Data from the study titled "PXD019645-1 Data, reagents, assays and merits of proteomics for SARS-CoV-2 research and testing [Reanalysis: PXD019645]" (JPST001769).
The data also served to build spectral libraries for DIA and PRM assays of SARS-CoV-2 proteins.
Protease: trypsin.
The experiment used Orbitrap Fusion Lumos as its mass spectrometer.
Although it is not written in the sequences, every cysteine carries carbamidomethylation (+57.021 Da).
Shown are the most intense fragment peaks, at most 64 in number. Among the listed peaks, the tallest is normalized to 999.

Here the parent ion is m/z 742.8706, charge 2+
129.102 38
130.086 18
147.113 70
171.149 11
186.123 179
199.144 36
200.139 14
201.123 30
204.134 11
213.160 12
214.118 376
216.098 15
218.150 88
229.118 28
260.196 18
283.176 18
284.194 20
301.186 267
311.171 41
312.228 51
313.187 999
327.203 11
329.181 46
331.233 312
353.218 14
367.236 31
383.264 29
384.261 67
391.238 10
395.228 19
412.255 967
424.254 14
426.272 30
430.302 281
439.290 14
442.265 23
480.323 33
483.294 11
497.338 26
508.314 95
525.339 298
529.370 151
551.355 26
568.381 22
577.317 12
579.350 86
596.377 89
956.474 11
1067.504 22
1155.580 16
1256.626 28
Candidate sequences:
- VETAQNHQWMLK (90%)
Elemental formula: C65H101N19O19S | Mass error: +1.7 ppm | Bond coverage: 7 of 11 | Precursor neutral mass: 1483.727 Da
Ions assigned: {"y1-H2O": 129.102, "y1-NH3": 130.086, "y1": 147.113, "a2": 201.123, "b2": 229.118, "y2": 260.196, "y3": 391.238, "y4": 577.317, "y7": 956.474, "y8-NH3": 1067.504, "y9": 1155.580, "y10": 1256.626}